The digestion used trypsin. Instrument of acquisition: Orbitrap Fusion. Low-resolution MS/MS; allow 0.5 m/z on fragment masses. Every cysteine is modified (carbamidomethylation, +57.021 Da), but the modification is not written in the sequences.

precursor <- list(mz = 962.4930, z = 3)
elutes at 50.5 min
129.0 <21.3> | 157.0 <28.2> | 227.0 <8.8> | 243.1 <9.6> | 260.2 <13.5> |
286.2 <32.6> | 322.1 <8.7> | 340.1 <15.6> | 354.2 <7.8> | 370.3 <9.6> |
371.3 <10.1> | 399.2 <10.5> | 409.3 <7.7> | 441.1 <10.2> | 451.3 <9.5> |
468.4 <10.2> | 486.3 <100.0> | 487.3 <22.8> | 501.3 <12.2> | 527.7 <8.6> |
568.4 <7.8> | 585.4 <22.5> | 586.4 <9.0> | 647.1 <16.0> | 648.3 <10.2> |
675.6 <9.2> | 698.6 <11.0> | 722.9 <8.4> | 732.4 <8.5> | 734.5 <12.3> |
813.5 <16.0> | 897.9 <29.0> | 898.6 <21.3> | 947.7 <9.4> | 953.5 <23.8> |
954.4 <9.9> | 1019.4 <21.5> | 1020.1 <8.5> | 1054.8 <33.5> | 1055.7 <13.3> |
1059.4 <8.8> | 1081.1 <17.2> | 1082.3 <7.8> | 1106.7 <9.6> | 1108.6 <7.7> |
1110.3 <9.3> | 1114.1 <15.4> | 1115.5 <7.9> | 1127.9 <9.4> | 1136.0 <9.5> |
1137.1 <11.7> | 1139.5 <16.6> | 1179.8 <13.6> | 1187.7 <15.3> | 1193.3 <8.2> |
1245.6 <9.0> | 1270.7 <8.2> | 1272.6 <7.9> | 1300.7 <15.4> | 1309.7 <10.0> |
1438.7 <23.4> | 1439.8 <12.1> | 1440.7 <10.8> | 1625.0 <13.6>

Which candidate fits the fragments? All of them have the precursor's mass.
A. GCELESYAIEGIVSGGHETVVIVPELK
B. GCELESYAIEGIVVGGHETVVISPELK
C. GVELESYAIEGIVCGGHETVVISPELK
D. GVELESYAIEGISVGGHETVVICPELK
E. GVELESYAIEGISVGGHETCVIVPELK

Select E (GVELESYAIEGISVGGHETCVIVPELK).

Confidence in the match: 99%
What each peak is:
mz,ion
486.3,y4
1054.8,y20²⁺
286.2,b3
897.9,y17²⁺
157.0,b2
953.5,y18-H2O²⁺
1438.7,y13
487.3,y4 iso1
585.4,y5
1019.4,y19²⁺
129.0,a2 or y1-H2O
1300.7,y24²⁺
1187.7,y10
1179.8,y22²⁺
260.2,y2
1439.8,y13 iso1
399.2,b4
371.3,y3-H2O or a4
1136.0,y21²⁺
586.4,y5 iso1
568.4,y5-NH3